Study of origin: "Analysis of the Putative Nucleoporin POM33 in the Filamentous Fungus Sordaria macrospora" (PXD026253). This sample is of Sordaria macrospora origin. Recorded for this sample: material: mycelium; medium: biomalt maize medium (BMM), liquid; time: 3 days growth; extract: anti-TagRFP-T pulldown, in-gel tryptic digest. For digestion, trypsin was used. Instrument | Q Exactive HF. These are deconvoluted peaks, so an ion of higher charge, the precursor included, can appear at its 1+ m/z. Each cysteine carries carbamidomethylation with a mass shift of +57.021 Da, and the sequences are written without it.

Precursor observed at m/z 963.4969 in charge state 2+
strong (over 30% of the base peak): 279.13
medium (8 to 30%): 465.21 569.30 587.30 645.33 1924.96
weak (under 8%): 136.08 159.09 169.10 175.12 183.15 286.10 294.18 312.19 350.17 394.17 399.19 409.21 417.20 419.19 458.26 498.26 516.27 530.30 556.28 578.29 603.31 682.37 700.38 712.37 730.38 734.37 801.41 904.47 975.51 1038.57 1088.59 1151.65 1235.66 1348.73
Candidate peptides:
  ESSLVAIFGVDPITFAPY 90%
Mods: none
Bond coverage: 7 of 17
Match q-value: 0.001
Source protein: AMP-dependent synthetase/ligase domain-containing protein (SMACR_02381, A0A8S8ZQL4)
Location: 586-603
Organism: Sordaria macrospora
Specificity: one end was not made by the enzyme
Assignments:
136.08: Imm-Y
169.10: internal AP
279.13: y2+
286.10: b3-H2O+
294.18: internal PIT-H2O
312.19: internal PIT
350.17: y3+
399.19: b4-H2O+
417.20: b4+
419.19: internal FGVD
498.26: b5-H2O+
516.27: b5+
530.30: internal PITFA
569.30: b6-H2O+
587.30: b6+
682.37: b7-H2O+
700.38: b7+
904.47: b9+